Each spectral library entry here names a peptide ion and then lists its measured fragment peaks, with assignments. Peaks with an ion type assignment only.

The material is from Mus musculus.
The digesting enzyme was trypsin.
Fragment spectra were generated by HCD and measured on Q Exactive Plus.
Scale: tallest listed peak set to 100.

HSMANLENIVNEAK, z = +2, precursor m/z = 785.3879
110.072 (100) "H immonium"; 129.103 (85) "y1-18"; 130.087 (23) "y1-17"; 147.113 (44) "y1"; 201.124 (23) "y2-17";
218.150 (33) "y2"; 225.099 (60) "b2"; 329.182 (18) "y3-18"; 356.140 (12) "b3"; 427.179 (16) "b4";
444.211 (15) "y4-17"; 461.237 (26) "y4"; 560.304 (14) "y5"; 654.306 (12) "b6"; 776.383 (51) "p-18^2";
897.392 (23) "b8"; 916.478 (15) "y8"; 1010.469 (18) "b9"; 1109.557 (12) "b10"; 1214.647 (12) "y11";
1345.678 (32) "y12"; 1432.704 (31) "y13"
Estimated confidence: near certain

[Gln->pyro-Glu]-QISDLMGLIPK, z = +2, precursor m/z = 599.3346
84.082 (12) "K-17 immonium"; 86.097 (100) "L/I immonium"; 129.103 (20) "y1-18"; 130.087 (13) "y1-17"; 147.113 (21) "y1";
197.129 (16) "a2"; 201.123 (11) "internal IS"; 225.124 (17) "b2"; 226.157 (12) "y2-18"; 227.175 (10) "internal LI";
244.167 (74) "y2"; 312.156 (10) "b3"; 357.251 (14) "y3"; 427.184 (22) "b4"; 527.355 (24) "y5";
540.270 (19) "b5"; 658.398 (19) "y6"; 728.326 (15) "b7"
Estimated confidence: near certain